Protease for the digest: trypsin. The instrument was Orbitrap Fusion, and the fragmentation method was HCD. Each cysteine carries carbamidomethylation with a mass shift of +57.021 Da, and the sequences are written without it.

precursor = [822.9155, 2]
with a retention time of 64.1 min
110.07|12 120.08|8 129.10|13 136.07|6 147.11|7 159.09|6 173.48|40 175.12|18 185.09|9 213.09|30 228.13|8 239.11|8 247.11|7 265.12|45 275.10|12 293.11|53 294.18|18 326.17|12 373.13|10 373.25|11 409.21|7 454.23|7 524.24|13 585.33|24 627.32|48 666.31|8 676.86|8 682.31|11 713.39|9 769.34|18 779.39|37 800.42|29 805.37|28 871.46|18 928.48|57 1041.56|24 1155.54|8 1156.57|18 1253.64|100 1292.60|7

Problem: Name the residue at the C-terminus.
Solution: R, arginine.

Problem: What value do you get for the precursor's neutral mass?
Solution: (m/z − 1.00728) × 2 = 1643.816 Da.

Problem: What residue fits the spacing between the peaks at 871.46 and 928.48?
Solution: The spacing of 57.02 matches glycine (G), whose residue mass is 57.02.

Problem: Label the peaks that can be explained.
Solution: 175.12 [y1], 373.25 [y3], 585.33 [y5], 713.39 [y6], 800.42 [y7], 871.46 [y8], 928.48 [y9], 1041.56 [y10], 1253.64 [y12], 627.32 [y12++], 676.86 [y13++], 293.11 [b2], 275.10 [b2-H2O], 265.12 [a2], 185.09 [int(PD-CO)], 213.09 [int(PD)], 326.17 [int(PDL)], 454.23 [int(PDLGA)], 136.07 [immonium Y]

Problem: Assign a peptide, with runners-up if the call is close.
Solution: EYVPDLGASQPDVVR
P(correct): 0.99

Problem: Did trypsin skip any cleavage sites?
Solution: No site was missed.